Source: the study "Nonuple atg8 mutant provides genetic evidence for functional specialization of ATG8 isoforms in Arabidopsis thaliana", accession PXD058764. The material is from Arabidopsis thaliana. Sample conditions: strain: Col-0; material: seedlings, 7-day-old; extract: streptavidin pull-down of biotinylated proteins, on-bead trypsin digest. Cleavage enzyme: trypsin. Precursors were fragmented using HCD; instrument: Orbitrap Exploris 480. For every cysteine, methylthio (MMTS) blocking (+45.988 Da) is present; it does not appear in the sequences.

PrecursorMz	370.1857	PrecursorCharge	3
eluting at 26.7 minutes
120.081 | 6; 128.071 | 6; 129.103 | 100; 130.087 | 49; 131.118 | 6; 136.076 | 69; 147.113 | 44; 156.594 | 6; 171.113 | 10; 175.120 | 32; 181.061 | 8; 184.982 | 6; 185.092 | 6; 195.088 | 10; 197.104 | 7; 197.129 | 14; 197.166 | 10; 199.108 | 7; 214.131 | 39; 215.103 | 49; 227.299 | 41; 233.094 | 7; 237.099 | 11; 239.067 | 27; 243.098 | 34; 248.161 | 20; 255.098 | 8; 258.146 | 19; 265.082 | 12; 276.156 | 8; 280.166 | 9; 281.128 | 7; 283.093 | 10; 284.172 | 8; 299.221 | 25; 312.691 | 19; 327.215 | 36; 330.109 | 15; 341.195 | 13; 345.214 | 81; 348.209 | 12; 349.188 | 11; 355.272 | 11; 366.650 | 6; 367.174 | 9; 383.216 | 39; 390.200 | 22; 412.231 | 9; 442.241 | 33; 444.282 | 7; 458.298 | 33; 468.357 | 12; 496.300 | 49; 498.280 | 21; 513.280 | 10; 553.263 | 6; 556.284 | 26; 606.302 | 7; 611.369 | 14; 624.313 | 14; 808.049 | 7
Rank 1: RGLDNYNEK
Reliability: secure, 99%
Monoisotopic mass: 1107.5309 Da; Intensity explained: 39%; Cleavages seen: 7 of 8; Order taken from the database: R1-G2
Peak annotations: 129.10 y1-18, 136.08 Imm-Y, 130.09 y1-17, 147.11 y1, 214.13 b2, 327.22 b3, 442.24 b4, 556.28 b5, 299.22 a3, 390.20 y3, 258.15 y2-18, 276.16 y2, 197.10 b2-17, 553.26 y4